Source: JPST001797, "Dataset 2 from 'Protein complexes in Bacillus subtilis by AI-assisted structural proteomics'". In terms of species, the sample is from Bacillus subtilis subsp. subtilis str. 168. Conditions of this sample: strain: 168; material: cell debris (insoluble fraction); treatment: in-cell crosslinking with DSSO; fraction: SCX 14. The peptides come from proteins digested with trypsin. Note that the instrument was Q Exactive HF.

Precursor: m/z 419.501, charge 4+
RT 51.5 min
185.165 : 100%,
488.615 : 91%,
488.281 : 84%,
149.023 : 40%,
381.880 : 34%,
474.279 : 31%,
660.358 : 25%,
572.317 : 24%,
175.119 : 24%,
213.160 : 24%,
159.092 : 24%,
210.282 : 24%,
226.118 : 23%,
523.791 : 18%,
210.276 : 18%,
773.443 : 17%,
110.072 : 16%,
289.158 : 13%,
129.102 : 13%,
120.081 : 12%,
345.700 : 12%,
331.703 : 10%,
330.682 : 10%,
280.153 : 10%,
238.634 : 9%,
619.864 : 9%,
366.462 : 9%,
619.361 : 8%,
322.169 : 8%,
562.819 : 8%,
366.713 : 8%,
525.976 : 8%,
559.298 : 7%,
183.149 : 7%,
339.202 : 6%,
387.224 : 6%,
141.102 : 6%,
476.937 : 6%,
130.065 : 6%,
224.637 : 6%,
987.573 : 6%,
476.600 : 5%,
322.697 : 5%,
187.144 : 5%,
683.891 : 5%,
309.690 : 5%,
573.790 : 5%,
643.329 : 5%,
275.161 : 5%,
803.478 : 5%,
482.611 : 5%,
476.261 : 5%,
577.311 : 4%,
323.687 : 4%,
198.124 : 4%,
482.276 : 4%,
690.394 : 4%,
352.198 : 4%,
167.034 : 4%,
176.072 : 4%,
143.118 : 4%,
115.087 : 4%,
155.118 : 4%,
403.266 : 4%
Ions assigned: 185.165: a2 | 488.615: y12+++ isotope | 488.281: y12+++ | 474.279: y4 | 660.358: y5 | 175.119: y1 | 213.160: b2 | 159.092: imm. W | 226.118: int. PQ | 773.443: y6 | 110.072: imm. H | 330.682: y5++ | 619.864: y10++ isotope | 366.462: y12++++ | 619.361: y10++ | 322.169: y5-NH3++ | 562.819: y9++ | 366.713: y12++++ isotope | 525.976: y13+++ | 339.202: int. LPQ | 387.224: y6++ | 987.573: y8 | 643.329: y5-NH3 | 476.261: int. PQLH | 577.311: int. PQLHT | 198.124: int. PQ-CO | 690.394: int. PQLHTL | 352.198: int. LHT
Interpretation: VLPQLHTLLWGNKR (0.99)
Molecular formula: C78H127N23O18 | Calculated monoisotopic mass: 1673.9729 Da | Matched intensity: 62% | Cleavages seen: 9 of 13 | From protein: 7-carboxy-7-deazaguanine synthase (queE, O31677) | Taxon: Bacillus subtilis | Neutral mass: 1673.975 Da | Residues whose order the peaks leave open: P3-Q4, T7-L8, G11-K13